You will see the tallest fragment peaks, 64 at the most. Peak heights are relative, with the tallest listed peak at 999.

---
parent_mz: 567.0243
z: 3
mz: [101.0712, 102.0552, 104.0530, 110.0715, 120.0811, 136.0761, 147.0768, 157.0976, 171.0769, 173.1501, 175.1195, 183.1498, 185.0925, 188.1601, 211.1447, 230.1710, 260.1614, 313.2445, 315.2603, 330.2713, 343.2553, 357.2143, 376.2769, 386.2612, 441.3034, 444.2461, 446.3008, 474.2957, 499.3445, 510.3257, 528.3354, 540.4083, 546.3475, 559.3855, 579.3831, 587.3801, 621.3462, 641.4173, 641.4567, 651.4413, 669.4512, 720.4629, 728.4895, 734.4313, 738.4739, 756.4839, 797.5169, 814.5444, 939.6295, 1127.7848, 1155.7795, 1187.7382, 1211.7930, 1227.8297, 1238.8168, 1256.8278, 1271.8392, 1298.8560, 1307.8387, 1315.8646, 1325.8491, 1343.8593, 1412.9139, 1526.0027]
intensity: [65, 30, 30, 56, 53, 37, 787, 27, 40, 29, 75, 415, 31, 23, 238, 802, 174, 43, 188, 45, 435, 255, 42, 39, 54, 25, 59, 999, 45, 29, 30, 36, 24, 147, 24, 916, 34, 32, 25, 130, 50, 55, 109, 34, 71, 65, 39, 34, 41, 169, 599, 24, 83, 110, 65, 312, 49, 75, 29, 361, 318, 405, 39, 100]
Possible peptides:
1. (tmt)-IMIPLK(tmt)TSPLQ, very high, 99%
Calculated mass: 1698.0519 Da; Precursor mass error: -0.5 ppm; Intensity explained: 60%; Bond coverage: 8 of 10; From protein: Protein NipSnap homolog 2 (NIPSNAP2, O75323); Protein's organism: Homo sapiens; Residues the ladder does not order: P4-L5, K6-T7
Ions assigned: {"147.0768": "y1", "260.1614": "y2", "357.2143": "y3", "444.2461": "y4", "343.2553": "b1", "474.2957": "b2", "587.3801": "b3", "797.5169": "b5", "720.4629": "b9++", "315.2603": "a1", "446.3008": "a2", "559.3855": "a3", "157.0976": "internal SP-CO", "183.1498": "internal IP-CO", "185.0925": "internal SP", "211.1447": "internal IP", "528.3354": "internal K(tmt)TS-H2O", "546.3475": "internal K(tmt)TS", "669.4512": "internal PLK(tmt)T", "756.4839": "internal PLK(tmt)TS", "101.0712": "Q immonium", "104.0530": "M immonium", "230.1710": "tag ion"}

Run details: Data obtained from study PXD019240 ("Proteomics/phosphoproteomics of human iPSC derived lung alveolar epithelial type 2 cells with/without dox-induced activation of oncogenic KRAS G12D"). The material is from Homo sapiens. Conditions of this sample: strain: iPSC line with NKX2-1 GFP and SFTPC tdTomato reporters; material: iPSC-derived alveolar epithelial type 2 cells; genotype: doxycycline-inducible KRAS G12D in AAVS1; extract: whole proteome; tmt mix: doxycycline vs vehicle. Digest: trypsin. Data acquired on Q Exactive HF-X. Fragments with a clear isotope pattern were recalculated as singly charged ions.